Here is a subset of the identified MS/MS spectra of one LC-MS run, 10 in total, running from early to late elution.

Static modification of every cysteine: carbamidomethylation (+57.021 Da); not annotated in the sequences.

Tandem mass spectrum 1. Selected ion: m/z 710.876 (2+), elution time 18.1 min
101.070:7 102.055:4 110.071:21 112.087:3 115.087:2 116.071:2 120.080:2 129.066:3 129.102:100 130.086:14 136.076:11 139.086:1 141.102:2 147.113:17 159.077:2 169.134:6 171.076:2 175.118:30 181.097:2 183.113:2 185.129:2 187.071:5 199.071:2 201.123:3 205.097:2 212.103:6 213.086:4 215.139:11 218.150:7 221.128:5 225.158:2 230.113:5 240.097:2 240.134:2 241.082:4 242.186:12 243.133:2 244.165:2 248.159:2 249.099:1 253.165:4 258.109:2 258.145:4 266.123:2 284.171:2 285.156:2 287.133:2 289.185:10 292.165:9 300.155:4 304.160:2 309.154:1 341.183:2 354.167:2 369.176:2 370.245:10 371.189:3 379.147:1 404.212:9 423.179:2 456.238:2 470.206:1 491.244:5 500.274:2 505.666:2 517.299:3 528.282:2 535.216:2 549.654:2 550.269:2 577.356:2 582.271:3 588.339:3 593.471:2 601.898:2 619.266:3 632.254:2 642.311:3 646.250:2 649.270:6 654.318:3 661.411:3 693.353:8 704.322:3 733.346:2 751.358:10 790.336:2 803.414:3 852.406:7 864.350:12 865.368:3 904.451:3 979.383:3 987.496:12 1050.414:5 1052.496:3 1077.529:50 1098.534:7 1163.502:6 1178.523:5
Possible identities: {"LKQTM[+15.9949]SQAIDAAK": 0.99}
Modified residues: oxidation on M5
Intensity explained: 35%
Bond coverage: 9 of 12
Ions assigned:
101.070 imm(Q)
129.102 y1-H2O
130.086 y1-NH3
147.113 y1
201.123 y2-NH3
218.150 y2
225.158 b2-NH3
242.186 b2
289.185 y3
370.245 b3
404.212 y4
500.274 y5-NH3
517.299 y5
588.339 y6
803.414 y8
904.451 b8

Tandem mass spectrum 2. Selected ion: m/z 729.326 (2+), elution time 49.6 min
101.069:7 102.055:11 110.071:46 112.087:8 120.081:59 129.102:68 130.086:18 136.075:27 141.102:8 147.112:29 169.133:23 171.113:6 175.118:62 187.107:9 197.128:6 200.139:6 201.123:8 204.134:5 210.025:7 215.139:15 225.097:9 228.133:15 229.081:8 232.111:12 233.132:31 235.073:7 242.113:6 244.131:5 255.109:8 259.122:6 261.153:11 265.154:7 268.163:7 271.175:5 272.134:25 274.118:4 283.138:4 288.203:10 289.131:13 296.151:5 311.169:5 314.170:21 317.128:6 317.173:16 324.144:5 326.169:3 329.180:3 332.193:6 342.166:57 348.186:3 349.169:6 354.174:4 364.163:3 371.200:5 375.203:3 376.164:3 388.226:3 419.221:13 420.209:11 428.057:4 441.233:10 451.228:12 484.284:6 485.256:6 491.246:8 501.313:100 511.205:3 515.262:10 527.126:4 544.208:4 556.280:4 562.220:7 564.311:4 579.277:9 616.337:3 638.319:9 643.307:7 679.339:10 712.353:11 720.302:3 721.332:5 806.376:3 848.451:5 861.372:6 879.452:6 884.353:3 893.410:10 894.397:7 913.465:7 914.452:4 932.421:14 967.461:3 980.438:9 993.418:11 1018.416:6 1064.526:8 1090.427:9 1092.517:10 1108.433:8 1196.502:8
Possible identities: {"GSFWSSYSHSANK": 0.99}
Modified residues: none
Intensity explained: 28%
Bond coverage: 9 of 12
Protein: Sm 20.8 (Sm 20.8, P91804)
Ions assigned:
110.071 imm(H)
120.081 imm(F)
129.102 y1-H2O
130.086 y1-NH3
136.075 imm(Y)
147.112 y1
244.131 y2-NH3
261.153 y2
274.118 b3-H2O
332.193 y3
419.221 y4
511.205 b9-H2O^2
556.280 y5
643.307 y6
806.376 y7
884.353 b8-H2O
893.410 y8
980.438 y9
1108.433 b10-H2O

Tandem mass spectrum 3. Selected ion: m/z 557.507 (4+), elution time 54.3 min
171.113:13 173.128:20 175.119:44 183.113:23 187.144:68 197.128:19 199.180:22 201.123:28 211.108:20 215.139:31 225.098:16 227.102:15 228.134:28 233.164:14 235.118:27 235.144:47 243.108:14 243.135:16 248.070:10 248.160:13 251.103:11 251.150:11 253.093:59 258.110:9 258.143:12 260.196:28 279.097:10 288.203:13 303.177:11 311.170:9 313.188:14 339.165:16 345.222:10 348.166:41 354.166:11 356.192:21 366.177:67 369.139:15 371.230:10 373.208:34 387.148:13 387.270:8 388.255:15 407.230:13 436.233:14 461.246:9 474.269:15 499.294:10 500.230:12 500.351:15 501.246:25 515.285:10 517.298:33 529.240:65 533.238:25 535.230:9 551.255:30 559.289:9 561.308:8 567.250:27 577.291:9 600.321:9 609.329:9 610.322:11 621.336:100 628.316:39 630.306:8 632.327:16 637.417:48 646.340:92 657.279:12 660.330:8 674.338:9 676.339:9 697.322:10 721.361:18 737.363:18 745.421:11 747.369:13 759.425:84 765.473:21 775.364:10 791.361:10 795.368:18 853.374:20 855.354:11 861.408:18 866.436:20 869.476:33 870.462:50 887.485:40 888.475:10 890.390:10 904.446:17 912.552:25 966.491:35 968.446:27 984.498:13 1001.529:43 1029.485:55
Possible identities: {"HDIYVSCVSHPHYVCPEK": 0.99}
Modified residues: only the fixed ones
Intensity explained: 19%
Bond coverage: 8 of 17
Protein: Rab GDP dissociation inhibitor (G4VC25)
Ions assigned:
225.098 a2
253.093 b2
258.143 y2-H2O
348.166 b3-H2O
366.177 b3
373.208 y3
501.246 a4
529.240 b4
533.238 y4
697.322 y17^3
795.368 y6
1029.485 y8
Apparently also in the isolation window: INQLEEQLK (2+, m/z 557.81): b2 228.134, y2 260.196, b3 356.192, y3 388.255, y4 517.298, y5 646.340, y6 759.425, y7 887.485, y8 1001.529

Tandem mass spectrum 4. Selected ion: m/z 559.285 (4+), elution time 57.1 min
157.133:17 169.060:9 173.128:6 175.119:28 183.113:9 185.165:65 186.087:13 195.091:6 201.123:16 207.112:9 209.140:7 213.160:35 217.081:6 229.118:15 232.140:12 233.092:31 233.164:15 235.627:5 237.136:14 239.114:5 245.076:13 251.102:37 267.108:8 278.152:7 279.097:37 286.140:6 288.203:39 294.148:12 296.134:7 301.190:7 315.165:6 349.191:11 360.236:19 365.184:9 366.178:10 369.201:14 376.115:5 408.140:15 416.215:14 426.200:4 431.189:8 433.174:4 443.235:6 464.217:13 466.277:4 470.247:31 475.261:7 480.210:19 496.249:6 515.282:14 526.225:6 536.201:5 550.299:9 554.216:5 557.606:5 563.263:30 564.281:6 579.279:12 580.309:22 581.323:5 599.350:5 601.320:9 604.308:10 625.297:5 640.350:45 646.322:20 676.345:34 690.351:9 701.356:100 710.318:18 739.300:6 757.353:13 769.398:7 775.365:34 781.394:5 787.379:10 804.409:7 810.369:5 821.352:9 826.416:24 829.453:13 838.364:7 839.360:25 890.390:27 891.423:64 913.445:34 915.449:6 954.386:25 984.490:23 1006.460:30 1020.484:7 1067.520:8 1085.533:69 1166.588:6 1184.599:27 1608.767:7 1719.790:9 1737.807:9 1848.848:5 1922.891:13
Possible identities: {"VLVGQEETGHVTASGEGLTHGR": 0.99}
Modified residues: none
Intensity explained: 28%
Bond coverage: 14 of 21
Ions assigned:
175.119 y1
185.165 a2
213.160 b2
232.140 y2
235.627 y4^2
296.134 TGH internal
369.201 y3
470.247 y4
640.350 y6
769.398 y7
826.416 y8
984.490 y10
1067.520 y11-H2O
1085.533 y11
1166.588 y12-H2O
1184.599 y12
1608.767 y16
1719.790 y17-H2O
1737.807 y17
1848.848 y18-NH3
1922.891 y19
Apparently also in the isolation window: YDEMVDAM[+15.9949]K (2+, m/z 559.23): b2 279.097, y2 294.148, y3 365.184, b3 408.140, y4 480.210, y5 579.279, y6 710.318, y7 839.360, y8 954.386

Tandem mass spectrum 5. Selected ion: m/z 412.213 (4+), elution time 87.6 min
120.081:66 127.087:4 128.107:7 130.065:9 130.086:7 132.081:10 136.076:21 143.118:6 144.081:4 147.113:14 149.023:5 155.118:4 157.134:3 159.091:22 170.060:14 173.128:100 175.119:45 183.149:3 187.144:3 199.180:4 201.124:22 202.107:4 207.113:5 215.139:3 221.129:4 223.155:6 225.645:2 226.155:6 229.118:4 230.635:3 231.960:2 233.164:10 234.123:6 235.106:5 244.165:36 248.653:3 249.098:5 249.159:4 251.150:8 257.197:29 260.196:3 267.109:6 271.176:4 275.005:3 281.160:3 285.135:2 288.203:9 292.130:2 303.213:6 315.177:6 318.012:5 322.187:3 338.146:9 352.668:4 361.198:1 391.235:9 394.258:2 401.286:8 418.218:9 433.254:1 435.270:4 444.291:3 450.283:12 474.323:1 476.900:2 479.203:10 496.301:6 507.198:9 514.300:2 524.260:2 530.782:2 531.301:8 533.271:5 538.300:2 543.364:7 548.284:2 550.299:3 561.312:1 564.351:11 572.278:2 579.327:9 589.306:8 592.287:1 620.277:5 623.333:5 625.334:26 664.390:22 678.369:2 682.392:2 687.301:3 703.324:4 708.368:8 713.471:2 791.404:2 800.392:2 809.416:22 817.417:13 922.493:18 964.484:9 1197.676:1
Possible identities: {"TVWAEHLTEEFKR": 0.99}
Modified residues: none
Intensity explained: 40%
Bond coverage: 8 of 12
Protein: Putative 60s ribosomal protein L3 (A0A3Q0KFH7)
Ions assigned:
120.081 imm(F)
159.091 imm(W)
173.128 a2
175.119 y1
201.124 b2
225.645 y3^2
281.160 y4-H2O^2
303.213 y2
338.146 AEH internal
433.254 y3-NH3
450.283 y3
561.312 y4-H2O
579.327 y4
708.368 y5
791.404 y6-H2O
809.416 y6
922.493 y7

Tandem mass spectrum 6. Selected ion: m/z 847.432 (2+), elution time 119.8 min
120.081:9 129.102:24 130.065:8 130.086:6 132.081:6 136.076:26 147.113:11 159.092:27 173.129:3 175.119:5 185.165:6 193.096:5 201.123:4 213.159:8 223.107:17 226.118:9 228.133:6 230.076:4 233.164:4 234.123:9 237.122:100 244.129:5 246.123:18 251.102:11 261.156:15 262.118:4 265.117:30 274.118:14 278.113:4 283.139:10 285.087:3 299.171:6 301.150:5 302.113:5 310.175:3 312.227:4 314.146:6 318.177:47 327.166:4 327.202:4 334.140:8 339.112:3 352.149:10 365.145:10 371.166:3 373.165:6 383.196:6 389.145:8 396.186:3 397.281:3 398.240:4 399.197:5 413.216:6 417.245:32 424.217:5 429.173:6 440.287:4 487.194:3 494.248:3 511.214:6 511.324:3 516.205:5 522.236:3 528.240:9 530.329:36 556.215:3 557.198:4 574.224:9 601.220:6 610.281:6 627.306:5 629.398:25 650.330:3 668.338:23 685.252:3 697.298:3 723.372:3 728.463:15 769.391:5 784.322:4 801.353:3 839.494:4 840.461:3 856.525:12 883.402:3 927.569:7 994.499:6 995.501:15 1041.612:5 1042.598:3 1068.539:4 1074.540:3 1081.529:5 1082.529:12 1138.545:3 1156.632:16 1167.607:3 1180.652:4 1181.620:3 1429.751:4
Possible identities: {"TYSWDNAQVVLVGNK": 0.99}
Modified residues: none
Intensity explained: 66%
Bond coverage: 13 of 14
Protein: Ras-related protein Rab-3 (A0A5K4FFP1)
Ions assigned:
129.102 y1-H2O
130.086 y1-NH3
136.076 imm(Y)
147.113 y1
159.092 imm(W)
185.165 VL-CO internal
213.159 VL internal
223.107 YS-CO internal
228.133 QV internal
230.076 DN internal
237.122 a2
244.129 y2-NH3
246.123 SW-CO internal
251.102 YS internal
261.156 y2
265.117 b2
274.118 SW internal
299.171 AQV internal
301.150 y3-NH3
302.113 WD internal
312.227 VVL internal
314.146 NAQ internal
318.177 y3
327.202 QVV internal
334.140 b3-H2O
352.149 b3
389.145 SWD internal
398.240 AQVV internal
413.216 NAQV internal
417.245 y4
429.173 DNAQ internal
440.287 QVVL internal
487.194 WDNA internal
530.329 y5
629.398 y6
728.463 y7
839.494 y8-NH3
856.525 y8
927.569 y9
1041.612 y10
1156.632 y11
1429.751 y13

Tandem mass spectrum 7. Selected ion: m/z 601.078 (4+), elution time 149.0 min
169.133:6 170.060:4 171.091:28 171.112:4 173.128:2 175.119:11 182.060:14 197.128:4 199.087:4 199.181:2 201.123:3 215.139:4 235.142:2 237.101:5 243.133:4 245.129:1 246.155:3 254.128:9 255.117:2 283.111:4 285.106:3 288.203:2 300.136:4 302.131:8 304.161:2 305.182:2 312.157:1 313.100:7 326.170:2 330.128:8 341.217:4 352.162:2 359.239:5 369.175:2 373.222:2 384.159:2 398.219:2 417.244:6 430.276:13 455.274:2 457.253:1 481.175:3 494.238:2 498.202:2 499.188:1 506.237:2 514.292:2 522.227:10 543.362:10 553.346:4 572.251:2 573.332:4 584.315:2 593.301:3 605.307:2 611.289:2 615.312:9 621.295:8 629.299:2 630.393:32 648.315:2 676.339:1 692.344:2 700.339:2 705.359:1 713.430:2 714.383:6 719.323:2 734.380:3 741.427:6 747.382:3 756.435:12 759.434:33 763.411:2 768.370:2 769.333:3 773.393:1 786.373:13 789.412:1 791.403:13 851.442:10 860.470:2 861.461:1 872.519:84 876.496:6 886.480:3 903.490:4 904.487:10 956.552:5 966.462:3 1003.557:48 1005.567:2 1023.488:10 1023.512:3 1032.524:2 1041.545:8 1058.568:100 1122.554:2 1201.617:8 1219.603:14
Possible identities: {"RLNAESDLTAFVQSLPQDIKR": 0.90}
Modified residues: none
Intensity explained: 6%
Bond coverage: 6 of 20
Protein: Transforming growth factor-beta-induced protein ig-h3 (A0A3Q0KT37)
Ions assigned:
175.119 y1
455.274 b4
584.315 b5
756.435 y6
768.370 b7-H2O
786.373 b7
956.552 y8

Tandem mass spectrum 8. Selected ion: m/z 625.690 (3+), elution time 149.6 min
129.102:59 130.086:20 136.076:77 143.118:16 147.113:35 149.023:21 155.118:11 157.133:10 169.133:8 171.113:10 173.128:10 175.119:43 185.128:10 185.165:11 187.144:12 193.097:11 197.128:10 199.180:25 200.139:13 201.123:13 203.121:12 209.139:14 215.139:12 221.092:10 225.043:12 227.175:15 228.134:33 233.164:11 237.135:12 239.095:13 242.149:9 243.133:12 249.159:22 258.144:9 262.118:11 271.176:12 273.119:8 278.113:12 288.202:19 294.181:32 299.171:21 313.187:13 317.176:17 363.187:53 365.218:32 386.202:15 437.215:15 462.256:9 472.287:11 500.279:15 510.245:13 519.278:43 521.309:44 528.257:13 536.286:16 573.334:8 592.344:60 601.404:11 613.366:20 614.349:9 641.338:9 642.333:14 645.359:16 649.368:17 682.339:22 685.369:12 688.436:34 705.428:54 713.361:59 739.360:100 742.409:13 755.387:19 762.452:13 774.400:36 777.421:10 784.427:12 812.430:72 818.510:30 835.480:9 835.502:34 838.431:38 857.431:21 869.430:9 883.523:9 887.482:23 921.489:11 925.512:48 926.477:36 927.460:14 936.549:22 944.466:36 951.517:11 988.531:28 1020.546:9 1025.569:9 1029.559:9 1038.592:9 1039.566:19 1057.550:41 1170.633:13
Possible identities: {"KVSGGALEDSLLIAGVAFK": 0.99}
Modified residues: none
Intensity explained: 29%
Bond coverage: 12 of 18
Protein: T-complex protein 1 subunit eta (A0A3Q0KPW4)
Ions assigned:
129.102 y1-H2O
130.086 y1-NH3
147.113 y1
228.134 AGV internal
242.149 GAL internal
273.119 SGGA internal
294.181 y2
299.171 GGAL internal
365.218 y3
472.287 a6
500.279 b6
521.309 y5
592.344 y6
613.366 b7
705.428 y7
742.409 b8
818.510 y8
857.431 b9
944.466 b10
1029.559 a11
1057.550 b11
1170.633 b12

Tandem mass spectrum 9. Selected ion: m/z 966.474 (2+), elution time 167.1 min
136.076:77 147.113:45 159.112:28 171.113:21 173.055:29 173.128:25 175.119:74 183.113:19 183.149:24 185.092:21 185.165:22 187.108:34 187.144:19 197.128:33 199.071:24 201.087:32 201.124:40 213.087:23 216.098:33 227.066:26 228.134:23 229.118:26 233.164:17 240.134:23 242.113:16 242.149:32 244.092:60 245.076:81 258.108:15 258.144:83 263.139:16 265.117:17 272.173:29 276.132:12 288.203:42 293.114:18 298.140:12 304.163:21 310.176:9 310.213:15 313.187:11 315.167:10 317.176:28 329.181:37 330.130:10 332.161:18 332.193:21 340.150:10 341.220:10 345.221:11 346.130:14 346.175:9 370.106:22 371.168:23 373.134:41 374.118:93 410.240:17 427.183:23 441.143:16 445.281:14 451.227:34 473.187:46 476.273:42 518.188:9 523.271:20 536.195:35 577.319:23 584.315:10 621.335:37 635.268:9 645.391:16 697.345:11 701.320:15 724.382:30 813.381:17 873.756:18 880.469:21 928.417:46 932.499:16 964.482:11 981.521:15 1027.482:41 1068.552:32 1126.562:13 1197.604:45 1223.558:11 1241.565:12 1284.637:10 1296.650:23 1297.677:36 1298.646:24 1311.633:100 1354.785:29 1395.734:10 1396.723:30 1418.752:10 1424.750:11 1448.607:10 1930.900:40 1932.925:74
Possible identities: {"DGAEYVVESTGVFTTIDK as its M+1 isotope": 0.90}
Modified residues: none
Intensity explained: 27%
Bond coverage: 13 of 17
Ions assigned:
136.076 imm(Y)
147.113 y1
173.055 b2
216.098 a3
240.134 TGV-H2O internal
244.092 b3
258.108 GAE internal
258.144 TGV internal
304.163 GVF internal
373.134 b4
476.273 y4
518.188 b5-H2O
536.195 b5
577.319 y5
635.268 b6
724.382 y6
880.469 y8
964.482 y9-NH3
981.521 y9
1068.552 y10
1197.604 y11
1296.650 y12
1395.734 y13

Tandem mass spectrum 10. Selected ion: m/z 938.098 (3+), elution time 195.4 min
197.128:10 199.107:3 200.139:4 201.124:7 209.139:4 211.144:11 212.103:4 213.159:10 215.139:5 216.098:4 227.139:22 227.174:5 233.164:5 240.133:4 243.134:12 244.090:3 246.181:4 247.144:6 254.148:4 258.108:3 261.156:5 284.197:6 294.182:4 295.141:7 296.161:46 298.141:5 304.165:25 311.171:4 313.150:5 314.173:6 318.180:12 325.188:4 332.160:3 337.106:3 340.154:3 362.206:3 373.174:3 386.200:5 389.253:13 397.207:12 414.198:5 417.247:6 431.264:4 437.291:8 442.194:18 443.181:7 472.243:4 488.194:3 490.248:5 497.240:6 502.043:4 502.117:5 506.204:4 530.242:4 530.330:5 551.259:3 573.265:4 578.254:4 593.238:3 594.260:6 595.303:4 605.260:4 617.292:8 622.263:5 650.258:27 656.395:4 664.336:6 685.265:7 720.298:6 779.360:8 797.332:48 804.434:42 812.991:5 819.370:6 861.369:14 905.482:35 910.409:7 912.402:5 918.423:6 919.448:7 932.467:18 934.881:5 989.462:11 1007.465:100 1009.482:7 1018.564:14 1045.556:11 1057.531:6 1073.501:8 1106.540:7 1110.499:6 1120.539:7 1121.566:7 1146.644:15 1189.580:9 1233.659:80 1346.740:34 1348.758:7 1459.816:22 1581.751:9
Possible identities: {"[+42.0106]-ALSTPSQEYSWQGTNLPLFGSDEDK": 0.90}
Modified residues: acetylation on the N-terminus
Intensity explained: 34%
Bond coverage: 9 of 24
Protein: Putative gelsolin (A0A3Q0KUI2)
Ions assigned:
227.139 b2
295.141 PSQ-H2O internal
296.161 b3-H2O
313.150 PSQ internal
314.173 b3
318.180 LFG internal
373.174 y3-H2O
386.200 GTNL internal
397.207 b4-H2O
414.198 TPSQ internal
442.194 PSQE internal
488.194 y4-H2O
506.204 y4
593.238 y5
617.292 PLFGSD internal
650.258 y6
797.332 y7
910.409 y8
989.462 y9-H2O
1007.465 y9
1120.539 y10
Apparently also in the isolation window: VFGIILSQITPFGSLQR (2+, m/z 938.53): b2 247.144, b3 304.165, b4 417.247, b5 530.330, y7 804.434, y8 905.482, y9 1018.564, y11 1233.659, y12 1346.740, y13 1459.816

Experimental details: Source organism: Schistosoma mansoni. Sample conditions: material: male posterior third (back end); time: adult, 45 days after mouse infection; sex: male. Enzyme: trypsin.